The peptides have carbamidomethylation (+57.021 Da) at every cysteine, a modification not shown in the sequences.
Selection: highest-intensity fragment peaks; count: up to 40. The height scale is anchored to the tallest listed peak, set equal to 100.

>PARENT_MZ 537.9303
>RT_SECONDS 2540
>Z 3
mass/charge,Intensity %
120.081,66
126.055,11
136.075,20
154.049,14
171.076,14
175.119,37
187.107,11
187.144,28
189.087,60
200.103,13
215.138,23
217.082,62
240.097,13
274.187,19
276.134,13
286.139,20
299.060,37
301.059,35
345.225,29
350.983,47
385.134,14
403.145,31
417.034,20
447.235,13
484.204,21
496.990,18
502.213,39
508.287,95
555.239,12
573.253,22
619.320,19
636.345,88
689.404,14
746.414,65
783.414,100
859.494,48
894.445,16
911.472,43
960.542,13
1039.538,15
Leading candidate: SEADVAQQFQYAVR
Assignment confidence: 99%
Modified residues: none; Elemental formula: C70H106N20O24; Monoisotopic mass: 1610.7689 Da; Explained intensity: 67%; Source protein: Gamma-tubulin complex component 3 (TUBGCP3, Q96CW5)
Identified fragments:
120.081 → imm F
136.075 → imm Y
175.119 → y1
189.087 → a2
200.103 → internal AQ
217.082 → b2
274.187 → y2
276.134 → internal QF
286.139 → internal ADV
345.225 → y3
385.134 → b4-H2O
403.145 → b4
484.204 → b5-H2O
502.213 → b5
508.287 → y4
555.239 → b6-H2O
573.253 → b6
619.320 → y5-NH3
636.345 → y5
783.414 → y6
894.445 → y7-NH3
911.472 → y7
1039.538 → y8

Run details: organism=Homo sapiens. Enzymatic digestion was performed using trypsin. Ions fragmented via HCD.